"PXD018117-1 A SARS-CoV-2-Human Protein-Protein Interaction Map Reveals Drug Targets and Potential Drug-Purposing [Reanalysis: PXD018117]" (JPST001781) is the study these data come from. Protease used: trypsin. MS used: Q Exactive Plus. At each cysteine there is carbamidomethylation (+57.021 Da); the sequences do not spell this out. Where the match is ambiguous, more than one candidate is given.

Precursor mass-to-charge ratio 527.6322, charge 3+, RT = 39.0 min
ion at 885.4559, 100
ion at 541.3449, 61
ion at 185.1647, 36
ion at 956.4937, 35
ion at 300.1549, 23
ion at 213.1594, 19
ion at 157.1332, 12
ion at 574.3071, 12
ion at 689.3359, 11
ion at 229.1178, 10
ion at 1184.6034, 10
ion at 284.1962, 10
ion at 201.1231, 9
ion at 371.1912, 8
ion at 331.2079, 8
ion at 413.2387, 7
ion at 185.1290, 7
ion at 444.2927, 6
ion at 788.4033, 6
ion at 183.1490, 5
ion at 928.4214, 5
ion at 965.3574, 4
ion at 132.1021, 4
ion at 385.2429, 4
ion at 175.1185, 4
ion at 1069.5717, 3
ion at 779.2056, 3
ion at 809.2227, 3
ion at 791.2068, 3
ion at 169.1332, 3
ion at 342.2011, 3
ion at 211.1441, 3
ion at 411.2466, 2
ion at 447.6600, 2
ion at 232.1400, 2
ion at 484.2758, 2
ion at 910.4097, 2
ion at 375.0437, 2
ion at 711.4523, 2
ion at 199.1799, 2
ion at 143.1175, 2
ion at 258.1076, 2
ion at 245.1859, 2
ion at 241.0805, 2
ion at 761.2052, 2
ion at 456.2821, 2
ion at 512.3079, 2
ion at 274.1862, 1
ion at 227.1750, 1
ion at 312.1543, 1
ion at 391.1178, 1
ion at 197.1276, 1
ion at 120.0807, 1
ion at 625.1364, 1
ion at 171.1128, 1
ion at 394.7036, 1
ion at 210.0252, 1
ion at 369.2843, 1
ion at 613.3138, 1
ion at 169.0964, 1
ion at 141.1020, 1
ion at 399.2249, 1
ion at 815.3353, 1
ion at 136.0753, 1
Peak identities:
175.1185: y1+
274.1862: y2+
411.2466: y3+
574.3071: y4+
689.3359: y5+
788.4033: y6+
394.7036: y6++
885.4559: y7+
956.4937: y8+
1069.5717: y9+
1184.6034: y10+
213.1594: b2+
284.1962: b3+
512.3079: b5+
185.1647: a2+
141.1020: internal AP-CO
143.1175: internal VA-CO
157.1332: internal AI-CO
169.0964: internal AP
169.1332: internal PV-CO
171.1128: internal VA
185.1290: internal AI
197.1276: internal PV
201.1231: internal ID-CO
229.1178: internal ID
300.1549: internal AID
312.1543: internal PVD
342.2011: internal IDI
399.2249: internal VAID
413.2387: internal AIDI
136.0753: imm Y
Best match: LVAIDIAPVDYHVR
Certainty: 99%
Modified residues: none
Formula: C73H117N19O20
Monoisotopic mass: 1579.8722 Da
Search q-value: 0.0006
Precursor neutral mass: 1579.875 Da
Order taken from the database: L1-V2